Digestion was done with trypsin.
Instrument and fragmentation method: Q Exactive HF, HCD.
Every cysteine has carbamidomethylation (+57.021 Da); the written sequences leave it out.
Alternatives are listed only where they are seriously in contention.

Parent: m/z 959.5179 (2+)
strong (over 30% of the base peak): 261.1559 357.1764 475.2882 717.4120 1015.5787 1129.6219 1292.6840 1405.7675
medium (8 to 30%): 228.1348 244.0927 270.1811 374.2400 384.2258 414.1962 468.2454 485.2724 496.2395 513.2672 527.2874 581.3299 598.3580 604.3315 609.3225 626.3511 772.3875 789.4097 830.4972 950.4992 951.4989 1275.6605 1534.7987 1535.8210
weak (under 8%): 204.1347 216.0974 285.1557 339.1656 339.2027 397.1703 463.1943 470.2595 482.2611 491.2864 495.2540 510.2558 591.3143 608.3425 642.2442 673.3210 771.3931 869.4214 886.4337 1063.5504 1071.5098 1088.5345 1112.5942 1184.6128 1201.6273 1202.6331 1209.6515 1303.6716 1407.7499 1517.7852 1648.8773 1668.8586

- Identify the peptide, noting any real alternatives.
  #1 VGLNELYNGQILETIGGK: 99%

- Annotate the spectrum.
  204.1347 -> y2+, 216.0974 -> NE-CO internal, 228.1348 -> LN internal, 244.0927 -> NE internal, 261.1559 -> y3+, 270.1811 -> b3+, 285.1557 -> GLN internal, 339.1656 -> LNE-H2O internal, 357.1764 -> LNE internal, 374.2400 -> y4+, 384.2258 -> b4+, 414.1962 -> GLNE internal, 463.1943 -> YNGQ internal, 470.2595 -> LNEL internal, 475.2882 -> y5+, 485.2724 -> a5+, 495.2540 -> b5-H2O+, 496.2395 -> b5-NH3+, 513.2672 -> b5+, 598.3580 -> a6+, 604.3315 -> y6+, 608.3425 -> b6-H2O+, 609.3225 -> b6-NH3+, 626.3511 -> b6+, 717.4120 -> y7+, 772.3875 -> b7-NH3+, 789.4097 -> b7+, 830.4972 -> y8+, 886.4337 -> b8-NH3+, 1015.5787 -> y10+, 1071.5098 -> b10-NH3+, 1088.5345 -> b10+, 1112.5942 -> y11-NH3+, 1129.6219 -> y11+, 1201.6273 -> b11+, 1202.6331 -> b11+ iso1, 1275.6605 -> y12-NH3+, 1292.6840 -> y12+, 1405.7675 -> y13+, 1517.7852 -> y14-NH3+, 1534.7987 -> y14+

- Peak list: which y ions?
  y2, y3, y4, y5, y6, y7, y8, y10, y11, y12, y13 and y14.

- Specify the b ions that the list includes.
  b3, b4, b5, b6, b7, b10 and b11.

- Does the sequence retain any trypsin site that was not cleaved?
  No missed sites.

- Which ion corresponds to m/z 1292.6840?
  Peak at m/z 1292.6840, assigned y12+: the last 12 residues (YNGQILETIGGK), charge 1+.